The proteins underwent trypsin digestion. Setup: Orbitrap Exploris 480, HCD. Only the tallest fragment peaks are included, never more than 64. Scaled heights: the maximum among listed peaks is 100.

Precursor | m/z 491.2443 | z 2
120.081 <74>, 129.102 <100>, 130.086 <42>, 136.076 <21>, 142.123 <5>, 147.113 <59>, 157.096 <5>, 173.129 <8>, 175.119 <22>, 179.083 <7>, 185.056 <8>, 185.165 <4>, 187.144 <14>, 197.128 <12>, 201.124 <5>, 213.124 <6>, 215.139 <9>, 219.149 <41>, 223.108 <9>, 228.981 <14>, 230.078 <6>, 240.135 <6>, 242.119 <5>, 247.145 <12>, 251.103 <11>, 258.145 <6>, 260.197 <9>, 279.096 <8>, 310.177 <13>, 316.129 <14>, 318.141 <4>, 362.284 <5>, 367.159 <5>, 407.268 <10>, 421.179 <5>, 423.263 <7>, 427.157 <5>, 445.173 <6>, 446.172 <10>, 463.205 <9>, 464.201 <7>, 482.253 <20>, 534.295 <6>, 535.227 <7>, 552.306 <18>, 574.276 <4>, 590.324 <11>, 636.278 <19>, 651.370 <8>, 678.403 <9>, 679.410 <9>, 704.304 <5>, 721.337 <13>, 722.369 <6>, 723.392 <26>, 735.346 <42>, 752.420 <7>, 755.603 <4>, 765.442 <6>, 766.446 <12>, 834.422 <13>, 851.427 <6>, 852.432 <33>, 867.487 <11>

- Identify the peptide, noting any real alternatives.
  FVVTNMDR
Assignment confidence: high

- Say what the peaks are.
  120.081 F immonium, 175.119 y1, 219.149 a2, 247.145 b2, 535.227 y4, 636.278 y5, 735.346 y6, 834.422 y7

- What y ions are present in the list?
  y1, y4, y5, y6 and y7.

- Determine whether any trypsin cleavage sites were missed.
  Missed sites: 0.

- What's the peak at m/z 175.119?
  You are looking at y1 at m/z 175.119, which corresponds to the last residue (R), charge 1+.